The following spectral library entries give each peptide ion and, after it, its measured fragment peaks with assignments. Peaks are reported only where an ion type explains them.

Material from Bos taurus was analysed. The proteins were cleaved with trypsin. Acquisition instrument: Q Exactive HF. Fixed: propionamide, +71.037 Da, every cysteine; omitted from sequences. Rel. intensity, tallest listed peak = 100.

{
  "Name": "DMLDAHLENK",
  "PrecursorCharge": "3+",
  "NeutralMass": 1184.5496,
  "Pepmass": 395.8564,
  "masses": [84.045,84.081,86.097,88.040,102.055,104.053,110.072,129.103,130.086,130.108,147.113,201.124,209.103,219.079,229.118,247.075,251.151,261.156,320.675,324.130,356.193,372.189,413.705,470.248,503.281,711.379,826.401],
  "heights": [8,34,100,7,5,11,20,32,14,4,24,11,7,29,9,6,5,11,10,6,15,5,14,15,10,6,7],
  "assignment": ["immonium E-H2O","immonium K-NH3","immonium L/I","a_1","immonium E","immonium M","immonium H","y_1-H2O","y_1-NH3","y_1-H2O M+1","y_1","internal-LD-CO","internal-AH","a_2","internal-LD","b_2","internal-HL","y_2","y_5++","internal-DAH","y_6++","y_3-H2O","y_7++","y_8++","y_4","y_6","y_7"]
}
Certainty: 99%

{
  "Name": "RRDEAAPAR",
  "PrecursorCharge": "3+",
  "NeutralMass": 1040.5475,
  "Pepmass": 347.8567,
  "masses": [84.044,102.055,112.086,157.108,158.091,172.107,175.118,214.621,279.142,326.182,341.850,342.181,343.207,350.180,398.704,411.205,414.243,434.223,443.229,485.283,540.254,611.289,614.321,682.323],
  "heights": [19,18,23,14,17,30,86,100,42,16,10,24,66,37,21,9,19,26,16,25,17,23,27,7],
  "assignment": ["immonium E-H2O","immonium E","immonium R-NH3","b_2++","y_1-NH3","y_3++","y_1","b_3++","b_4++","y_3-NH3","prec-H2O+++","prec-NH3+++","y_3","b_6++","b_7++","b_3-NH3","y_4","b_8++","y_8++","y_5","b_4-NH3","b_5-NH3","y_6","b_6-NH3"]
}
Certainty: 99%

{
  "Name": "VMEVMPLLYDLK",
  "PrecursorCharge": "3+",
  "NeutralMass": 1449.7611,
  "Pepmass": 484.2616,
  "masses": [102.055,104.053,129.102,130.086,136.076,147.113,183.150,201.124,203.122,211.145,229.118,231.116,260.198,261.091,279.099,360.158,375.224,392.182,459.226,491.197,538.288,651.372,764.460,861.511],
  "heights": [16,64,51,35,38,59,32,27,33,28,16,49,70,25,16,100,32,39,40,22,46,51,26,41],
  "assignment": ["immonium E","immonium M","y_1-H2O","y_1-NH3","immonium Y","y_1","internal-PL-CO","internal-EV-CO","a_2","internal-PL","internal-EV","b_2","y_2","internal-ME","internal-YD","b_3","y_3","internal-LYD","b_4","internal-MEVM","y_4","y_5","y_6","y_7"]
}
Certainty: 99%

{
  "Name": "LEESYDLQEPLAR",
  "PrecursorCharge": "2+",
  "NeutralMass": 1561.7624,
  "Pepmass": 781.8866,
  "masses": [136.076,175.119,199.072,215.139,217.082,223.108,225.124,241.082,242.150,243.134,246.156,251.102,258.109,259.092,279.098,328.114,346.125,354.166,366.128,372.176,439.264,441.196,456.292,459.208,495.169,567.324,585.334,695.381,696.366,713.392,719.286,737.298,826.476,924.474,941.502,1104.566,1191.598,1302.634,1320.641,1449.676],
  "heights": [26,18,8,84,6,5,3,6,3,100,11,5,3,10,5,9,6,3,10,22,6,10,91,7,6,5,47,6,9,60,4,5,57,4,75,41,54,8,40,3],
  "assignment": ["immonium Y","y_1","internal-ES-H2O","a_2","internal-ES","internal-SY-CO","b_2-H2O","internal-EE-H2O","internal-LQ","b_2","y_2","internal-SY","internal-QE","internal-EE","internal-YD","internal-EES-H2O","internal-EES","b_3-H2O","internal-SYD","b_3","y_4-NH3","b_4-H2O","y_4","b_4","internal-ESYD","y_5-H2O","y_5","y_6-H2O","y_6-NH3","y_6","b_6-H2O","b_6","y_7","y_8-NH3","y_8","y_9","y_10","y_11-H2O","y_11","y_12"]
}
Certainty: 99%